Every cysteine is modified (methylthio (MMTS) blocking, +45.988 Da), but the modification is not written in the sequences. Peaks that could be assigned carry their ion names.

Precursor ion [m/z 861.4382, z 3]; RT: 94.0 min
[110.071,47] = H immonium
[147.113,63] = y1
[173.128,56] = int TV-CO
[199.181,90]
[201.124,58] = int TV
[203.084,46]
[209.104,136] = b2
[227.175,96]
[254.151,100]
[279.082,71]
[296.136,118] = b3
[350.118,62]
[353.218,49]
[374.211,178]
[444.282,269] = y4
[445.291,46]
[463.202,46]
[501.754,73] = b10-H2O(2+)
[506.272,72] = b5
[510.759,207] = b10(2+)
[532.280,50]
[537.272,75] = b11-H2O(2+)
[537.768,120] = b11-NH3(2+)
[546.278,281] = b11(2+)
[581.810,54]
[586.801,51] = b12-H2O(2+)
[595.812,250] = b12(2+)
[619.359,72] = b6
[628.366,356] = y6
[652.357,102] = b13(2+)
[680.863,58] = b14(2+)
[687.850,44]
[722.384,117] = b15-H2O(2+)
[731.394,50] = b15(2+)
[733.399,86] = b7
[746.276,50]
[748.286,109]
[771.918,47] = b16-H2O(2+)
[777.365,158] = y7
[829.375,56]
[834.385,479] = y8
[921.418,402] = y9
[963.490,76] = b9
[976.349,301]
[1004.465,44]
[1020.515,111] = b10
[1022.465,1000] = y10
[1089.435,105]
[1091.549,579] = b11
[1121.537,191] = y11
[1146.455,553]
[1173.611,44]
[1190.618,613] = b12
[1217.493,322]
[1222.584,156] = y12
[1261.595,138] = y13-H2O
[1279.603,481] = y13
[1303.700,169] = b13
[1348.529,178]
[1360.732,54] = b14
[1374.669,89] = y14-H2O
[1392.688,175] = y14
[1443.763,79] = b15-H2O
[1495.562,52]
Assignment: AHSPILNTEGAVIGTVTSGCPSPSLK
Certainty: almost certain
Calculated mass: 2581.2880 Da
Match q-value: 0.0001
Species: Rattus norvegicus
Measured neutral mass: 2581.293 Da
Stretches of unproven order: A1-H2, P4-I5, T8-E9, P21-S22, P23-L25
Apparently also in the isolation window: LLM[Oxidation]MAGIDDCYTSAR, charge 2, m/z 861.37; its peaks: 227.175: b2, 374.211: b3, 976.349: y8, 1089.435: y9, 1146.455: y10, 1217.493: y11, 1348.529: y12, 1495.562: y13

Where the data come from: Organism: Rattus norvegicus. Sample conditions: strain: BXH6 recombinant inbred; material: liver; genotype: Tuft1 nonsense mutant. The protein sample was treated with trypsin for digestion. Fragmentation by HCD; spectra measured on Orbitrap Exploris 480.